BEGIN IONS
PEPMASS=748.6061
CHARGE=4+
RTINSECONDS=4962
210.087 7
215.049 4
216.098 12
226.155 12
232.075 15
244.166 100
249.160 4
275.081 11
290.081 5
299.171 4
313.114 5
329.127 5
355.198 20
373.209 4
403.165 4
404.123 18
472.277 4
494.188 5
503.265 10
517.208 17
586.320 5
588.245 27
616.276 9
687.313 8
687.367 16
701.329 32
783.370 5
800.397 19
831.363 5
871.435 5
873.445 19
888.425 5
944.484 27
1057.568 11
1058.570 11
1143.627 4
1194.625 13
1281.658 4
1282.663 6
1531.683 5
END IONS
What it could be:
* AINC(cam)ELVAC(cam)SVDSQYSHLAWTNVEPK (very strong, 99%)
Elemental formula: C129H199N35O43S2
Calculated mass: 2990.3902 Da
Explained intensity: 86%
Measured neutral mass: 2990.395 Da
Order not shown by the fragments: A1-N3, C4-E5, C9-Y15, P25-K26
Assigned peaks:
internal SQ 216.098
y2-18 226.155
internal AC(cam) 232.075
y2 244.166
internal NC(cam) 275.081
internal C(cam)E 290.081
b3 299.171
y3-18 355.198
y3 373.209
internal C(cam)EL 403.165
internal NC(cam)E 404.123
y4 472.277
internal DSQY 494.188
internal INC(cam)E 517.208
y5 586.320
b5 588.245
y6 687.367
b6 701.329
b7-17 783.370
b7 800.397
b8 871.435
y7 873.445
y8 944.484
y9 1057.568
y9+i 1058.570
y10 1194.625
y11 1281.658
y11+i 1282.663

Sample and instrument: Cleavage enzyme: trypsin. Spectra from Q Exactive.